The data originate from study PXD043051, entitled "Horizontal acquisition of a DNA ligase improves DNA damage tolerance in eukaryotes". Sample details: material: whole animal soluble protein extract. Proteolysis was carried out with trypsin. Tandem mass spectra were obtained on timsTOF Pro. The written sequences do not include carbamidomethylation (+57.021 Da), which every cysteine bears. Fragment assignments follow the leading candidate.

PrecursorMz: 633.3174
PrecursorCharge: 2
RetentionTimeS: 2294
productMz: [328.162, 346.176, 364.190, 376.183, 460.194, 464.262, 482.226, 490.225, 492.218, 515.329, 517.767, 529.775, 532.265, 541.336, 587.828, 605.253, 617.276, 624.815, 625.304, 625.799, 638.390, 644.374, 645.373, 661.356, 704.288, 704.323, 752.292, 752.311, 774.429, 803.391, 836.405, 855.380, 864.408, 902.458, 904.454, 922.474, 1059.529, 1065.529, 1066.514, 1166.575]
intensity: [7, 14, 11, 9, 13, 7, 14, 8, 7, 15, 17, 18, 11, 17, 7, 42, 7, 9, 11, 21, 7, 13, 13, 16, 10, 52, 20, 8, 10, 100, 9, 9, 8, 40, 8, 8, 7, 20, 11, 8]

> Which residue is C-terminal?
Arginine, symbol R.

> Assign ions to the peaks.
b3-H2O 346.18, b3 364.19, y4 490.23, y5 605.25, precursor-NH3++ 624.82, y6 704.32, y7 803.39, y8 902.46, y9 1065.53, y10 1166.58

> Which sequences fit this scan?
1) VTYVVVDEADR (prob. 0.90)

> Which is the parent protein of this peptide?
RNA helicase (XAT740_LOCUS59535, A0A816GNS5, Adineta ricciae), residues 75 to 85; number of other genes with the same peptide: 8.

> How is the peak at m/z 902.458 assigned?
At m/z 902.458: y8, corresponding to the last 8 residues (VVVDEADR), charge 1+.

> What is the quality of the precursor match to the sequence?
Calculation gives m/z 633.3222, hence an error of -7.6 ppm.